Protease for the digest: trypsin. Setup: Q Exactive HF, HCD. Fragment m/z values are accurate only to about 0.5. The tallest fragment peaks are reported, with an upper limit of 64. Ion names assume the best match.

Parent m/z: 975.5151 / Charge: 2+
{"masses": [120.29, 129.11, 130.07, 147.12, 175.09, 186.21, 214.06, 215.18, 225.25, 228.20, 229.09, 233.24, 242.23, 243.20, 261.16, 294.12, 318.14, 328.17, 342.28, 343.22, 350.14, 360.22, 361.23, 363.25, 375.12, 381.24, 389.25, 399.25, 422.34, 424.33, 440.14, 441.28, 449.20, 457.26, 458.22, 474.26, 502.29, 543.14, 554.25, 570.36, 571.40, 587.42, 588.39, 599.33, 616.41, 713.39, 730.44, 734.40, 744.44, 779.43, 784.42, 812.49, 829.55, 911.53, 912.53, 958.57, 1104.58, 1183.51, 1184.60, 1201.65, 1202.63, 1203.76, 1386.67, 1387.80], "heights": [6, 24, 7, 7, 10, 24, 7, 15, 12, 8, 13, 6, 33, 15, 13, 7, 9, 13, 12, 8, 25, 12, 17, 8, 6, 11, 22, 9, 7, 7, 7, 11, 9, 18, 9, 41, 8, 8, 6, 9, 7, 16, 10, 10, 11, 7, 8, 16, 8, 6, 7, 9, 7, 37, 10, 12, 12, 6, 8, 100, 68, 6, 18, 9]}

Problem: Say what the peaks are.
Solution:
- y1 +R, 175.09
- y6, 616.41
- y7 +Q, 744.44
- y11, 1104.58
- y12 +P, 1201.65
- y14 +GK, 1386.67
- b11^2, 554.25
- y4-NH3, 441.28
- y6-NH3, 599.33
- y12-H2O, 1183.51
- y12-NH3, 1184.60
- b2-H2O, 225.25
- b4-H2O, 399.25
- b8-NH3, 829.55
- a2, 215.18
- a4, 389.25
- y12+i, 1202.63
- y14+i, 1387.80

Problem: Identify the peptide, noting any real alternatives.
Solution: ELSSFGKPSSSVQGTGLIR
Confidence: 0.99
Runners-up: none found

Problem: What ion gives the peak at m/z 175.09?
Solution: m/z 175.09 represents y1, namely the last residue (R), charge 1+.

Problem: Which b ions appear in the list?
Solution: b11.